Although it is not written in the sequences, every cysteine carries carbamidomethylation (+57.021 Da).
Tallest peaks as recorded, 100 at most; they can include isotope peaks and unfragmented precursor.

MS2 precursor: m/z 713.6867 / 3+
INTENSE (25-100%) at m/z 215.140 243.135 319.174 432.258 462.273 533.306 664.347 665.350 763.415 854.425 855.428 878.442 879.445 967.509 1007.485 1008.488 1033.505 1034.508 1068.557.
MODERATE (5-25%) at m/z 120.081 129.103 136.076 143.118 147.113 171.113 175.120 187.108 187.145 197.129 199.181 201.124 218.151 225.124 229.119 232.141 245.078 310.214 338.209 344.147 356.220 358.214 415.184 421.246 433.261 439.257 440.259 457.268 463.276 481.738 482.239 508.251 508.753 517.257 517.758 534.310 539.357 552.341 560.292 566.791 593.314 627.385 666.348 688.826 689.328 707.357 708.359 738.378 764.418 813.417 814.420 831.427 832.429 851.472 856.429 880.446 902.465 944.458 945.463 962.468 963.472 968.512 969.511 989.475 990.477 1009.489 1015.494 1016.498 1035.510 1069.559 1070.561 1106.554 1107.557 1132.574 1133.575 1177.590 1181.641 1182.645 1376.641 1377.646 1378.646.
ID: ETDKPFLMAVEDVMTISGR, probability 0.98
Modifications: none | Calculated mass: 2138.0388 Da | Precursor mass error: -0.2 ppm | Matched intensity: 70% | Cleavages seen: 12 of 18 | Measured neutral mass: 2138.038 Da
Peak labels:
664.347,y6
533.306,y5
1007.485,y9
878.442,y8
215.140,internal-TI
1033.505,b9
319.174,y3
665.350,y6 13C
432.258,y4
1008.488,y9 13C
763.415,y7
879.445,y8 13C
1034.508,b9 13C
831.427,b7
344.147,internal-VED
517.257,b9²⁺
534.310,y5 13C
962.468,b8
813.417,b7-H2O
1015.494,b9-H2O
232.141,y2
1106.554,y10
944.458,b8-H2O
120.081,imm. F
1009.489,y9 13C2
666.348,y6 13C2
1035.510,b9 13C2
197.129,internal-TI-H2O
880.446,y8 13C2
1376.641,b12
764.418,y7 13C
143.118,internal-AV-CO
415.184,internal-AVED
187.145,internal-TI-CO
229.119,internal-VE
963.472,b8 13C
1016.498,b9-H2O 13C
1132.574,b10
517.758,b9²⁺ 13C
508.251,b9-H2O²⁺
989.475,y9-H2O
688.826,b12²⁺
481.738,b8²⁺
1177.590,y11
832.429,b7 13C
1107.557,y10 13C
814.420,b7-H2O 13C
1377.646,b12 13C
1133.575,b10 13C
245.078,internal-ED
945.463,b8-H2O 13C
175.120,y1
171.113,internal-AV
201.124,internal-IS
433.261,y4 13C
689.328,b12²⁺ 13C
566.791,b10²⁺
560.292,internal-PFLMA
1378.646,b12 13C2
358.214,internal-PFL
508.753,b9-H2O²⁺ 13C
482.239,b8²⁺ 13C
990.477,y9-H2O 13C

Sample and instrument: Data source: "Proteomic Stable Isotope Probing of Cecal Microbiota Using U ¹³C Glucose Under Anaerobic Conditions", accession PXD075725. Sample conditions: organism: mouse cecal microbiota; treatment: 100% U-13C glucose labelling; medium: deoxygenated M9 medium with 0.3 g/L sodium thioglycolate; setting: anaerobic incubation. The sample was digested using trypsin. The measurements used Orbitrap Fusion Lumos as the mass spectrometer and HCD for fragmentation.